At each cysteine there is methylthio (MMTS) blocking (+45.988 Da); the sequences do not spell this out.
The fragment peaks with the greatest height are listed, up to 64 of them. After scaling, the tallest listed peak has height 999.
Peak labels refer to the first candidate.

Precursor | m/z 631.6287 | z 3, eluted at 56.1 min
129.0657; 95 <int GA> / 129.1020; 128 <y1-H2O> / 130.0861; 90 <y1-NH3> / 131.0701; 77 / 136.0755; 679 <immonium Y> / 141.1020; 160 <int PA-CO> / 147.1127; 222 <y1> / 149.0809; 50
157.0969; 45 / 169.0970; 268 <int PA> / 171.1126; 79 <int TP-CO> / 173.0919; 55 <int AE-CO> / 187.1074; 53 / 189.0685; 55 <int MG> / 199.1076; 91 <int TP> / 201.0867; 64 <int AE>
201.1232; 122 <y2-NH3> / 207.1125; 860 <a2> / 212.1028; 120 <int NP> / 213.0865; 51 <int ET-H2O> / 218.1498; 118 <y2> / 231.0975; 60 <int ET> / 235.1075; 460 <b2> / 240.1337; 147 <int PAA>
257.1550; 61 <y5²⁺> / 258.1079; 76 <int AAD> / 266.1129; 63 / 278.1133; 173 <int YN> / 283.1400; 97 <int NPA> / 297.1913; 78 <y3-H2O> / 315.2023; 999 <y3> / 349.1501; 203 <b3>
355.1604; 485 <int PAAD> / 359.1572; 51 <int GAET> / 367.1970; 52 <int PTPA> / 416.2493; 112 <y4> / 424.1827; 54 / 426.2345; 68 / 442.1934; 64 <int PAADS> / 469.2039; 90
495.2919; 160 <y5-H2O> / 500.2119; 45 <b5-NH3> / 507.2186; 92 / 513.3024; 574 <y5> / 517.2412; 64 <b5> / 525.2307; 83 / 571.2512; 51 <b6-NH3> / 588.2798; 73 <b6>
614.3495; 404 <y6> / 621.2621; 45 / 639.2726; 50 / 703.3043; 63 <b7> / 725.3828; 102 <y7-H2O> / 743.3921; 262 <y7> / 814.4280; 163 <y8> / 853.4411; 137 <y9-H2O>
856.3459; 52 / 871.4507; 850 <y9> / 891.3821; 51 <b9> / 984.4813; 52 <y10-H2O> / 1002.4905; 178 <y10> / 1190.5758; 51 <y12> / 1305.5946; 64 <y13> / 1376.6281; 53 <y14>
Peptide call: AYNPAADSTMGAETPTPAK
Posterior probability: 99%
Modified residues: none
Error: +1.1 ppm
Backbone bonds with an ion: 15 of 18
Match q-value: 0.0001
Residues the ladder does not order: A1-Y2, P4-A5, S8-T9

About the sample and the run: The sample was taken from Marchantia polymorpha. Protein digestion was performed with trypsin. How were the spectra acquired? On Orbitrap Exploris 480, using HCD.